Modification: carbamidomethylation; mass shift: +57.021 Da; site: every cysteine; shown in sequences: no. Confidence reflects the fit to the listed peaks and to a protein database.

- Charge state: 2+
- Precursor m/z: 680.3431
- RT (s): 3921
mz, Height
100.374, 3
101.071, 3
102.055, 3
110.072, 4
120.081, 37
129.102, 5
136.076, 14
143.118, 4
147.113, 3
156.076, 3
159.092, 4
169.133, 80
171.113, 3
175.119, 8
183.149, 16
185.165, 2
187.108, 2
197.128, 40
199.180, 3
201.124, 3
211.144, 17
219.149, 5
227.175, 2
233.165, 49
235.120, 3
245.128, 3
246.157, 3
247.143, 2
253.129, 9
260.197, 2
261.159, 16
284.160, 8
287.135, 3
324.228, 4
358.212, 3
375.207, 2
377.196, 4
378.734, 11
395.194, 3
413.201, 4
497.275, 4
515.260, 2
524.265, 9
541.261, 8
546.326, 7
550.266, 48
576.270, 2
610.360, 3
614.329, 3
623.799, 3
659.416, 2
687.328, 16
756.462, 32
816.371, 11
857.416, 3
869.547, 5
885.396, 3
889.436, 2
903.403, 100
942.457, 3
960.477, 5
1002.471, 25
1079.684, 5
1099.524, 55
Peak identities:
mz,ion
175.119,y1 +R
246.157,y2 +A
377.196,y3 +M
524.265,y4 +F
687.328,y5 +Y
816.371,y6 +E
903.403,y7 +S
1002.471,y8 +V
1099.524,y9 +P
550.266,y9++
623.799,y10++ +F
261.159,b2 +LF
358.212,b3 +P
885.396,y7-H2O
541.261,y9-H2O++
233.165,a2
169.133,internal PV-CO
187.108,internal VS
197.128,internal PV
245.128,internal FP
284.160,internal PVS
413.201,internal PVSE
576.270,internal PVSEY
102.055,Imm-E
120.081,Imm-F
136.076,Imm-Y
Likeliest peptide: LFPVSEYFMAR
Est. probability: 99%
Modified residues: none
Molecular formula: C65H94N14O16S
Precursor mass error: +1.7 ppm
Intensity explained: 74%
Residues the ladder does not order: none

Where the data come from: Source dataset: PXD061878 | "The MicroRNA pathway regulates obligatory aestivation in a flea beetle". In terms of species, the sample is from Psylliodes chrysocephalus. Sample details: material: whole body, adult females (pool of 4). The proteins had been digested by trypsin. The peptide ions were fragmented by HCD; the mass spectrometer was Q Exactive.